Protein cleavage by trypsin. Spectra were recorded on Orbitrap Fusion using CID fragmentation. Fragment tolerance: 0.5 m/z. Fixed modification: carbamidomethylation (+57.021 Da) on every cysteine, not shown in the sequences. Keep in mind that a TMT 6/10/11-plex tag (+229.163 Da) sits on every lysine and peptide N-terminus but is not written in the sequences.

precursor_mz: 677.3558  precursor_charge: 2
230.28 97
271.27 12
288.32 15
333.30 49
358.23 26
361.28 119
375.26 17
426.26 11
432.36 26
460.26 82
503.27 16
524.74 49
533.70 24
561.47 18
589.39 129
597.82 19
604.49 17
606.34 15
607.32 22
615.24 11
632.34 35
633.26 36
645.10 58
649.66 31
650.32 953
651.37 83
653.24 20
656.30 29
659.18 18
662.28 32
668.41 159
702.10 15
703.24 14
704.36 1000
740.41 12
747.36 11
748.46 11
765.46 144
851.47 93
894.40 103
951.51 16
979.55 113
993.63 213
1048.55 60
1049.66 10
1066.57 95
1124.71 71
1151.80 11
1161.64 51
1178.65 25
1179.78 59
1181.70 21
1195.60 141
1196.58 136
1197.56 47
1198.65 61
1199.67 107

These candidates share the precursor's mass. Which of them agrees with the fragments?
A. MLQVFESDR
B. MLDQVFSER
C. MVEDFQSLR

C, sequence MVEDFQSLR. The matched b and y ions number 4 for A, 5 for B and 15 for C.

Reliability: 0.99
Annotated peaks: a1 (333.30); y3-NH3 (358.23); b1 (361.28); y3 (375.26); a2 (432.36); b2 (460.26); b3 (589.39); y5-H2O (632.34); y5 (650.32); y5 13C (651.37); precursor-H2O++ (668.41); b4 (704.36); y6 (765.46); b5 (851.47); y7 (894.40); b6 (979.55); y8 (993.63); b7-H2O (1048.55); b7-H2O 13C (1049.66); b7 (1066.57); b8-H2O (1161.64); b8 (1179.78)